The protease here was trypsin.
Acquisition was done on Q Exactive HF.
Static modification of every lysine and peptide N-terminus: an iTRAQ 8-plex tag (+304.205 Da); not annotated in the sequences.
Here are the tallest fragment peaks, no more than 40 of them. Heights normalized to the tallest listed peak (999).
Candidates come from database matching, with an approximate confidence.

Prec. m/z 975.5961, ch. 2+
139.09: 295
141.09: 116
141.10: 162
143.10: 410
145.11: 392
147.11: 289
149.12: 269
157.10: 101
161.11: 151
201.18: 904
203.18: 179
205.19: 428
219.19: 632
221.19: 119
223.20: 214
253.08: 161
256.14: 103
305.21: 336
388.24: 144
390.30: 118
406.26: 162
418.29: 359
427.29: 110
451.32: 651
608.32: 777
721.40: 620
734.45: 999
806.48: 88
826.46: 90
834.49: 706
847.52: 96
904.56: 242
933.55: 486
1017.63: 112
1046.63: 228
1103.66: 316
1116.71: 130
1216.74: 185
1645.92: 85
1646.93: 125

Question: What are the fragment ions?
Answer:
* 406.26 = b1
* 451.32 = y1
* 608.32 = b3
* 721.40 = b4
* 734.45 = y3
* 834.49 = b5
* 847.52 = y4
* 904.56 = y5
* 933.55 = b6
* 1017.63 = y6
* 1046.63 = b7
* 1103.66 = b8
* 1116.71 = y7
* 1216.74 = b9

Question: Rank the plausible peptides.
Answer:
- TSDLIVLGLPWK - 99%

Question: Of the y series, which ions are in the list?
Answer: y1, y3, y4, y5, y6 and y7.

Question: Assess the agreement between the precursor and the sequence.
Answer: The computed m/z is 975.5978; the error is therefore -1.8 ppm.

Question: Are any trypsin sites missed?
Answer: None were missed.

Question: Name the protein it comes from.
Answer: TAR DNA-binding protein 43 (A0A3Q1FU06), residues 104 to 115; it is shared, with other genes numbering 1.